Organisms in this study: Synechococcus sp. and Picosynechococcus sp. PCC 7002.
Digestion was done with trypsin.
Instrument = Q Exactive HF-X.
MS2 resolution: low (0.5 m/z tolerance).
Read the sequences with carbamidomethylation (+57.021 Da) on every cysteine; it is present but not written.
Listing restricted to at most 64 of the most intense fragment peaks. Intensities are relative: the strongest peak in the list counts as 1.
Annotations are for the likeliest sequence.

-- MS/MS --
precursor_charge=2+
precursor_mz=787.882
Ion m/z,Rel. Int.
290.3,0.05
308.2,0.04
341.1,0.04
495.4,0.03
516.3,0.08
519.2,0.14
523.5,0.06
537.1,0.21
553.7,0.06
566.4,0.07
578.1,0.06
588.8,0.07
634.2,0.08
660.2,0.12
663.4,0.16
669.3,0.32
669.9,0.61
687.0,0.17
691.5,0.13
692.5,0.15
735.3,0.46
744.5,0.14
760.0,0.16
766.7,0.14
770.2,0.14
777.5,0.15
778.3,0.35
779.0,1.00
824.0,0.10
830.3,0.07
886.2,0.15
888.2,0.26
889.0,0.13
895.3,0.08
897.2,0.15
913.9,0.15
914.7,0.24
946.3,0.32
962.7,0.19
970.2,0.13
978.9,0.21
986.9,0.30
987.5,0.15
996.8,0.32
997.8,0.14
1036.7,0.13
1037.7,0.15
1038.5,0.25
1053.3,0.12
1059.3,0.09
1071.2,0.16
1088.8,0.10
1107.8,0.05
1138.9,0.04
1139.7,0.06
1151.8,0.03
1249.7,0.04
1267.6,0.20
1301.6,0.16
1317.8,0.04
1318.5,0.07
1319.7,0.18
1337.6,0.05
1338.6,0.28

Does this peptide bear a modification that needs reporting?
No modifications to list.

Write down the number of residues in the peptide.
Residue count: 14.

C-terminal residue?
The residue is serine (S).

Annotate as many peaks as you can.
308.2 y3, 537.1 y5, 1059.3 y9, 1319.7 y11, 516.3 b5, 663.4 b6, 778.3 b7, 1038.5 b9, 1139.7 b10, 1267.6 b11, 1338.6 b12, 290.3 y3-H2O, 519.2 y5-H2O, 895.3 y8-NH3, 1301.6 y11-H2O, 1249.7 b11-H2O, 779.0 precursor-H2O++

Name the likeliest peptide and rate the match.
IAAPYFDFITQAMS, probability 99%

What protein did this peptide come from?
Allophycocyanin subunit alpha-B (apcD, O68966, Picosynechococcus sp.), residues 148 to 161.

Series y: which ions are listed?
y3, y5, y9 and y11.

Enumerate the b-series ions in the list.
b5, b6, b7, b9, b10, b11 and b12.